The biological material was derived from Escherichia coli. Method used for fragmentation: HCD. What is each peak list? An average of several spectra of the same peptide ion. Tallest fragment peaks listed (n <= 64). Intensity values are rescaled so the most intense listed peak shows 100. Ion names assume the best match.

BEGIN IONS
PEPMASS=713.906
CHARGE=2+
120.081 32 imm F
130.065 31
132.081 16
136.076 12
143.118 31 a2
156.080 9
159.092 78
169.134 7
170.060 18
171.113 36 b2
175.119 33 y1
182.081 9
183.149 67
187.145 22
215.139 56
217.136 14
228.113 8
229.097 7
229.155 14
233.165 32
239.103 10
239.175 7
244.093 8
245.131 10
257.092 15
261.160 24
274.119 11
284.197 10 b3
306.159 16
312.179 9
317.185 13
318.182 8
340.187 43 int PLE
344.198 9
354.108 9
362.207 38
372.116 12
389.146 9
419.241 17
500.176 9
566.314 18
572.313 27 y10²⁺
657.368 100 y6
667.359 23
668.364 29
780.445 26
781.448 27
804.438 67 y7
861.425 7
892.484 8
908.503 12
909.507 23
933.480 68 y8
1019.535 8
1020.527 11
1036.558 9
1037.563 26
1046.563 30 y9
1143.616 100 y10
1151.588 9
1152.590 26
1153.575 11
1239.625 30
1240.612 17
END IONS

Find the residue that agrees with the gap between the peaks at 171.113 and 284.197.
Spacing 113.084 -> leucine or isoleucine (L/I), residue mass 113.084.

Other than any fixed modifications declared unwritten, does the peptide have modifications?
No modifications to list.

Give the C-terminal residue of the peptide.
Arginine (R).

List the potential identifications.
GILPLEFPQGVTR, probability 99%

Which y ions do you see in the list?
y1, y6, y7, y8, y9 and y10.

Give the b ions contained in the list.
b2 and b3.

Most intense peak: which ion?
The annotation at m/z 657.368 is y6, which stands for the last 6 residues (PQGVTR), charge 1+.

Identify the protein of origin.
Aconitate hydratase A (acnA, P25516), residues 810 to 822.